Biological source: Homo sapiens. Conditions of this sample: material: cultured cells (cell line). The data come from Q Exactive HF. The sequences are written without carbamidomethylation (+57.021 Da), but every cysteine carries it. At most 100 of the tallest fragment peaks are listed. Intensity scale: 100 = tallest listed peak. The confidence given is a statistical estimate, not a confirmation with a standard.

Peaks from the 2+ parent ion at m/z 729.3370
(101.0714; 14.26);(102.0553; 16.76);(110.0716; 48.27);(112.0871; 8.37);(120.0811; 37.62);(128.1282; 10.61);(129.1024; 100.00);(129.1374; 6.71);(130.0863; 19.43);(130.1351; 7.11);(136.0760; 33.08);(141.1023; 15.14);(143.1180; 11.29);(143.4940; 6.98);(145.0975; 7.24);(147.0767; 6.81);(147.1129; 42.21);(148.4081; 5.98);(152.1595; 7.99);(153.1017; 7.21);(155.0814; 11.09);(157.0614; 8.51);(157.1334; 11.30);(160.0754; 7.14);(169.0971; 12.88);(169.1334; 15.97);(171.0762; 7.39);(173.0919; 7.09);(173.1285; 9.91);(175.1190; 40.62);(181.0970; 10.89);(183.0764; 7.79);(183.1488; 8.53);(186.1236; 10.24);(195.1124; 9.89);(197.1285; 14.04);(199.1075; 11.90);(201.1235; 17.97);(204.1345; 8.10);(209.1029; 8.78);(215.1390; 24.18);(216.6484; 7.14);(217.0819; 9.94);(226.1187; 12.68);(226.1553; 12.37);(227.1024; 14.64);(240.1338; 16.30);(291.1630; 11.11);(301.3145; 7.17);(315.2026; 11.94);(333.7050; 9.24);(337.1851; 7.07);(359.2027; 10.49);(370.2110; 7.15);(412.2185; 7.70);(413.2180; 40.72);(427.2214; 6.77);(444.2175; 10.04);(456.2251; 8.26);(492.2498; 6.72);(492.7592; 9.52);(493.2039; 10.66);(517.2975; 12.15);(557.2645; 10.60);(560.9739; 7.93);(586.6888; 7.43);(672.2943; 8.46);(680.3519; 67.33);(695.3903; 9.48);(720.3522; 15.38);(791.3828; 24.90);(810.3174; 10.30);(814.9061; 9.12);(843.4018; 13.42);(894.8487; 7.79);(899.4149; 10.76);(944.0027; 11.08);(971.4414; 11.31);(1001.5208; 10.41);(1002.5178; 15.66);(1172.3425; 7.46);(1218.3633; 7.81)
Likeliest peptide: VTDGIS(ph)FAIPSDR, very weak or VTDGISFAIPS(ph)DR, very weak or PGRTGPGPAGPGGGS(ph)R, very weak
Observed mass: 1456.659 Da
Peak identities, assuming the first:
- y1, 175.12
- b2, 201.12
- y4-H2O, 456.23
- a2, 173.13
- p-H3PO4 2+, 680.35
- p-H2O 2+, 720.35
- imm R-NH3, 112.09
- imm F, 120.08